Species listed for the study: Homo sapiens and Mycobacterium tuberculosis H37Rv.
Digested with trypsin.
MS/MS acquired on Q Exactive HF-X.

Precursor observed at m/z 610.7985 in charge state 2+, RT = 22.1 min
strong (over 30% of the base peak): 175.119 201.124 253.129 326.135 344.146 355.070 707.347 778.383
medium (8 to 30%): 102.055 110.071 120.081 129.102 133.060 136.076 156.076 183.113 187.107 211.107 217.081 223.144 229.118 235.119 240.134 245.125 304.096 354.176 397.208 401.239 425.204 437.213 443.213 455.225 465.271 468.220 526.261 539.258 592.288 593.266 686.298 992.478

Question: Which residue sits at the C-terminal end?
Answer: H, that is, histidine.

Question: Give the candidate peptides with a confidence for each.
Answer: {"EVDVAPAASGAPH": 0.99}

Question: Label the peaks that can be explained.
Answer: 102.055 a1, 110.071 imm(H), 156.076 y1, 201.124 a2, 211.107 b2-H2O, 229.118 b2, 235.119 y2-H2O, 240.134 int(APA), 253.129 y2, 326.135 b3-H2O, 344.146 b3, 354.176 y8^2+, 425.204 b4-H2O, 443.213 b4, 455.225 int(PAASGA), 468.220 y5, 539.258 y6, 592.288 y7-H2O, 707.347 y8, 778.383 y9, 992.478 y11

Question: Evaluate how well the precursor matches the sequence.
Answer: Expected m/z 610.7989; deviation -0.7 ppm.